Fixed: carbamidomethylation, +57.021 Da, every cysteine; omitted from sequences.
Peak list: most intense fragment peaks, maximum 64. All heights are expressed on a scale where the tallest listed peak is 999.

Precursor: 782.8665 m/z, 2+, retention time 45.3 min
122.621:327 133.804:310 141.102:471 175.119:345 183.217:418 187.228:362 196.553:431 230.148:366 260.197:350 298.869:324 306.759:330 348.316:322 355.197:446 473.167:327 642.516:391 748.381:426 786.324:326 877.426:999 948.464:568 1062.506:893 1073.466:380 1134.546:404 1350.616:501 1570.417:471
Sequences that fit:
1) LTGCANAEELTTER (prob. 90%)
Mods: only the fixed ones
Elemental formula: C62H105N19O26S
Theoretical neutral mass: 1563.7199 Da
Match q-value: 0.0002
Peak labels:
122.621 327 none
133.804 310 none
141.102 471 none
175.119 345 y1
183.217 418 none
187.228 362 none
196.553 431 none
230.148 366 none
260.197 350 none
298.869 324 none
306.759 330 none
348.316 322 none
355.197 446 none
473.167 327 none
642.516 391 none
748.381 426 y6
786.324 326 none
877.426 999 y7
948.464 568 y8
1062.506 893 y9
1073.466 380 none
1134.546 404 none
1350.616 501 none
1570.417 471 none

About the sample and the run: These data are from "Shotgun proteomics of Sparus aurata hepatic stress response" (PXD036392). The analysed material came from Sparus aurata. Sample conditions: material: liver; trial: net handling; time: 45 days. The enzyme used for digestion was trypsin. Spectra were acquired on Q Exactive.